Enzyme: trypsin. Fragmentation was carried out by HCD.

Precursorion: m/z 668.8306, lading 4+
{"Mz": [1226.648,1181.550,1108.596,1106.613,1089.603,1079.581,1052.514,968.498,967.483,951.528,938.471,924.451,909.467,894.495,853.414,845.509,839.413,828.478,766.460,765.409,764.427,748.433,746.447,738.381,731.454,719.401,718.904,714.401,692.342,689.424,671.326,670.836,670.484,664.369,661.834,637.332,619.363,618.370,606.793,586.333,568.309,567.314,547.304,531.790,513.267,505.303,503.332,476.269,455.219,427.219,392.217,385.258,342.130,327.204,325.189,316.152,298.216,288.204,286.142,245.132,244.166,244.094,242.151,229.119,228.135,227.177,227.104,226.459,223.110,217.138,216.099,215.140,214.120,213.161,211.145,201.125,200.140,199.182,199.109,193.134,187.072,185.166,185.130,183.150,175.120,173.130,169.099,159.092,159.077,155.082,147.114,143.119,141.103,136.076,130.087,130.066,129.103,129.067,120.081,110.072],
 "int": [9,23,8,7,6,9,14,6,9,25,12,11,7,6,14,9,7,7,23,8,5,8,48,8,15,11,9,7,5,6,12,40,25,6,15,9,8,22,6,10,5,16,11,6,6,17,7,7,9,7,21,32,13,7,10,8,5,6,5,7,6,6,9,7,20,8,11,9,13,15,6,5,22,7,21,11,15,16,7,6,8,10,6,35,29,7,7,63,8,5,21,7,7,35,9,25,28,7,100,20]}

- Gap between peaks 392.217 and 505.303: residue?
  With a residue mass of 113.084, leucine or isoleucine (L/I) matches the gap of 113.086.

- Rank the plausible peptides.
  DAVTHLTDAQEWAGGGSMVGAILGSTK 0.99

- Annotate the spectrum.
  y1: 147.114
y4: 392.217
y5: 505.303
y7: 689.424
y8: 746.447
y9: 845.509
b2: 187.072
b3: 286.142
b6: 637.332
b7: 738.381
b8: 853.414
b9: 924.451
b10: 1052.514
b11: 1181.550
y1-H2O: 129.103
y1-NH3: 130.087
y3-H2O^2+: 159.092
y9-NH3: 828.478
a2: 159.077
int(VGA): 228.135
int(GAI): 242.151
int(AIL): 298.216
Imm-H: 110.072

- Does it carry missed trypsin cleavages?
  None.

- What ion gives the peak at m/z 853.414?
  What appears at m/z 853.414 is b8, namely the first 8 residues (DAVTHLTD), charge 1+.

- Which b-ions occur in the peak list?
  b2, b3, b6, b7, b8, b9, b10 and b11.

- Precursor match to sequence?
  Using the theoretical m/z of 668.8301, one obtains an error of +0.8 ppm.